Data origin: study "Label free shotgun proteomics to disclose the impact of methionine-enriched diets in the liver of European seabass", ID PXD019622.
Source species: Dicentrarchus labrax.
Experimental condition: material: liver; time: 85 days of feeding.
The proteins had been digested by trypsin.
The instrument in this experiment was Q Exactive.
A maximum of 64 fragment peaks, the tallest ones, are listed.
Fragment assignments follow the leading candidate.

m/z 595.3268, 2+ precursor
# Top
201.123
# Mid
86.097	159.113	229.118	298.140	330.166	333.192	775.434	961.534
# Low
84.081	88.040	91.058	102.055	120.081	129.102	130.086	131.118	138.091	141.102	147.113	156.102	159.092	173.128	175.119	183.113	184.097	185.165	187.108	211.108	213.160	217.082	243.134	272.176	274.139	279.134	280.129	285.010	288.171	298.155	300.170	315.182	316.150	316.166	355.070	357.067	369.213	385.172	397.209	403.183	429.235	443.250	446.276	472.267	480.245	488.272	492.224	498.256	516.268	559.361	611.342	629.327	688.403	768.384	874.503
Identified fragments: 84.08: K-NH3 immonium, 86.10: L/I immonium, 88.04: a_1, 102.06: E immonium, 129.10: y_1-H2O, 130.09: y_1-NH3, 147.11: y_1, 159.09: W immonium, 159.11: int. SV-CO, 187.11: int. SV, 201.12: a_2, 211.11: b_2-H2O, 217.08: int. SE, 229.12: b_2, 243.13: int. EL, 272.18: int. LW-CO, 274.14: int. SVS, 298.14: b_3-H2O, 300.17: int. LW, 315.18: y_2-H2O, 316.15: b_3, 316.17: y_2-NH3, 330.17: int. SEL, 333.19: y_2, 397.21: b_4-H2O, 403.18: int. SVSE, 429.24: int. VSEL, 443.25: int. SELL, 446.28: y_3, 472.27: y_8-H2O(2+), 559.36: y_4, 688.40: y_5, 775.43: y_6, 874.50: y_7, 961.53: y_8
Shortlist:
1) DLSVSELLWK (prob. 99%)
Formula: C55H88N12O17; Cleavages seen: 8 of 9; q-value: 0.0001; Organism: Dicentrarchus labrax; Order not fixed by the main ion series: D1-L2